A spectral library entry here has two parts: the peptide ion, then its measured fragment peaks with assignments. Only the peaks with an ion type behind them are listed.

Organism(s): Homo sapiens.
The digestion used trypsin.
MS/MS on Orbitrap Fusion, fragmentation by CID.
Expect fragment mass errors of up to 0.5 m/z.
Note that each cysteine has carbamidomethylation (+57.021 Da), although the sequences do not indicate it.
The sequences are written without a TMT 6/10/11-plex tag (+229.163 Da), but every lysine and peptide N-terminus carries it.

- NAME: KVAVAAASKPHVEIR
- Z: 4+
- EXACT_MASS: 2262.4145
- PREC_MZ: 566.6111
288.3; 212 [y2]
294.4; 47 [b1++]
344.0; 60 [b2++]
379.6; 183 [b3++]
429.1; 129 [b4++]
464.7; 132 [b5++]
499.9; 146 [b6++]
505.6; 176 [b9+++]
535.6; 92 [b7++]
579.1; 35 [b8++]
583.7; 174 [b11+++]
598.1; 29 [y8++]
633.7; 34 [y9++]
659.7; 999 [b13+++]
669.3; 74 [y10++]
754.3; 126 [y12++]
757.7; 206 [b9++ or b3]
789.7; 88 [y13++]
How sure: high, 99%

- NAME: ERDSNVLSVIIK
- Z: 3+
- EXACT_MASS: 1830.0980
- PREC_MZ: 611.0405
315.8; 122 [b3++]
376.4; 748 [y1]
416.4; 220 [b5++]
465.8; 306 [b6++]
489.4; 912 [y2]
490.3; 211 [y2 isotope]
522.5; 716 [b7++]
565.9; 880 [b8++]
615.5; 289 [b9++]
672.0; 999 [b10++]
701.4; 190 [y4]
728.3; 474 [b11++]
788.4; 358 [y5]
How sure: high, 99%

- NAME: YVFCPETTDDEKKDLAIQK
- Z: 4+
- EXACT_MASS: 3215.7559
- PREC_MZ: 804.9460
376.4; 366 [y1]
393.3; 168 [b1]
492.2; 217 [b2]
504.5; 285 [y2]
587.7; 999 [y9+++]
617.5; 273 [y3]
625.9; 970 [y10+++]
637.7; 215 [y7++]
639.4; 201 [b3]
688.5; 255 [y4]
731.7; 493 [y13+++]
768.0; 364 [b13+++]
793.8; 402 [b11++]
843.9; 379 [b15+++]
867.7; 695 [b16+++]
880.6; 193 [y9++]
905.5; 430 [b17+++]
909.3; 431 [y17+++]
938.0; 226 [y10++]
1096.7; 157 [y13++]
1209.6; 316 [b8-H2O or y15++]
1342.5; 177 [b9]
1343.5; 156 [b9 isotope]
1457.7; 153 [b10]
How sure: high, 99%

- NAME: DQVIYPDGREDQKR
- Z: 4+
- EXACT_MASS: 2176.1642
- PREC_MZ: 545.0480
330.9; 419 [y3++]
373.4; 999 [y7+++]
473.3; 58 [b2]
498.4; 83 [y10+++]
532.4; 149 [y2]
559.5; 96 [y7++ or b8++]
572.3; 121 [b3]
573.2; 43 [b3 isotope]
665.4; 165 [y9++]
668.6; 135 [b13+++]
685.3; 114 [b4]
686.4; 38 [b4 isotope]
746.9; 85 [y10++]
759.6; 449 [b11++]
How sure: high, 99%

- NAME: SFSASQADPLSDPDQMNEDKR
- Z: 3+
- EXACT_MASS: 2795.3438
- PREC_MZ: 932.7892
266.8; 22 [y2++]
532.4; 113 [y2]
575.3; 134 [y7++]
622.3; 25 [b4]
681.6; 999 [y9++]
782.6; 27 [y11++]
830.0; 35 [y12-H2O++]
878.7; 100 [y13-H2O++ or y13-NH3++]
887.9; 527 [y13++]
1023.3; 386 [b8]
1024.3; 262 [b8 isotope]
1361.5; 23 [y9]
1435.6; 188 [b12]
1436.6; 158 [b12 isotope]
1647.9; 34 [b14]
1648.8; 28 [b14 isotope]
How sure: high, 99%

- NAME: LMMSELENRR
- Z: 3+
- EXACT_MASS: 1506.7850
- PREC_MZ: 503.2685
175.1; 105 [y1]
223.2; 452 [y3++]
230.2; 137 [y5+++]
344.3; 999 [y5++]
428.3; 148 [y3-NH3]
474.3; 250 [b2]
475.4; 80 [b2 isotope]
497.4; 509 [precursor-H2O+++]
557.2; 267 [y4-NH3]
558.2; 95 [y4-NH3 isotope]
583.6; 173 [y9++]
605.3; 264 [b3]
667.5; 457 [b9++]
687.2; 115 [y5]
692.3; 152 [b4]
821.2; 575 [b5]
822.3; 116 [b5 isotope]
How sure: high, 99%